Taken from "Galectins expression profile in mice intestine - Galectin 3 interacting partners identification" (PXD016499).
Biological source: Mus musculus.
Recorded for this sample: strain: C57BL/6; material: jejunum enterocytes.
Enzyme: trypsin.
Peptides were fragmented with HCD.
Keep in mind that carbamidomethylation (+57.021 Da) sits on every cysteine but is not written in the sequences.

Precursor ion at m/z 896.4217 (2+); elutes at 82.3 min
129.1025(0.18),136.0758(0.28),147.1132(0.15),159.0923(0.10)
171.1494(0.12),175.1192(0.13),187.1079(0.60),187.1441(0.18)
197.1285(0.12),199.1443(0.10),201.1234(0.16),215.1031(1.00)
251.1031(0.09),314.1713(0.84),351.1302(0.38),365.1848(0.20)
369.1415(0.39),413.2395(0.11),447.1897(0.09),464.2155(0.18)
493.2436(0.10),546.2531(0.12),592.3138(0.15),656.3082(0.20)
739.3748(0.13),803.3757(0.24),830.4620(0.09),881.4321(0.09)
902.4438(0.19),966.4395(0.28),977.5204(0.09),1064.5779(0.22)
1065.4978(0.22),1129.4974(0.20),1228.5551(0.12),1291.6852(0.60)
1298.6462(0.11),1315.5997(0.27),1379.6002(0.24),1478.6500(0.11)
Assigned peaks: 147.1132 is y1 +K | 365.1848 is y3 +M(ox)A | 493.2436 is y4 +Q | 656.3082 is y5 +Y | 803.3757 is y6 +F | 966.4395 is y7 +Y | 1129.4974 is y8 +Y | 1379.6002 is y10 +SY | 215.1031 is b2 +DV | 314.1713 is b3 +V | 413.2395 is b4 +V | 129.1025 is y1-H2O | 201.1234 is y2-NH3 | 739.3748 is y6-CH4SO | 902.4438 is y7-CH4SO | 1065.4978 is y8-CH4SO | 1315.5997 is y10-CH4SO | 187.1079 is a2 | 171.1494 is int(VV-CO) | 199.1443 is int(VV) | 251.1031 is int(SY) | 136.0758 is Imm-Y
Peptide: DVVVSYYYFYQM(ox)AK
ID confidence: firm
PTMs: oxidation on M12 | Formula: C86H118N16O24S | Calculated mass: 1790.8226 Da | Matched intensity: 64% | Cleavages seen: 10 of 13 | Precursor neutral mass: 1790.829 Da | Residues the ladder does not order: D1-V2, S5-Y6, M12-A13